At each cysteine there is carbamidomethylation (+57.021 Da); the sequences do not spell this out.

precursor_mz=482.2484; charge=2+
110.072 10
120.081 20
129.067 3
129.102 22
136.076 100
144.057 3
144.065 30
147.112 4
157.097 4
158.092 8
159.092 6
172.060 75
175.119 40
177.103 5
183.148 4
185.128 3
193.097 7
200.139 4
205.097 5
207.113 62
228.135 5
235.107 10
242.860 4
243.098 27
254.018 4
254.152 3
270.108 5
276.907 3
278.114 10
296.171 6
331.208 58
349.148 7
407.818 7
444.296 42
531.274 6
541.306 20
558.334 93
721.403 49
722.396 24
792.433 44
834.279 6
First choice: [+42.0106]-EAYNLGVR (prob. 99%)
Formula: C42H66N12O14 | Theoretical neutral mass: 962.4821 Da | Backbone bonds with an ion: 6 of 7 | Precursor neutral mass: 962.482 Da
Marked peaks: 129.102: int. GV-CO, 136.076: immonium Y, 144.065: a1, 157.097: int. GV, 158.092: y1-NH3, 172.060: b1, 175.119: y1, 200.139: int. NL-CO, 207.113: int. AY-CO, 228.135: int. NL, 235.107: int. AY, 243.098: b2, 278.114: int. YN, 331.208: y3, 349.148: int. AYN, 444.296: y4, 541.306: y5-NH3, 558.334: y5, 721.403: y6, 792.433: y7

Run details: Origin (species): Homo sapiens. Proteins were digested with trypsin. Fragmentation mode: HCD.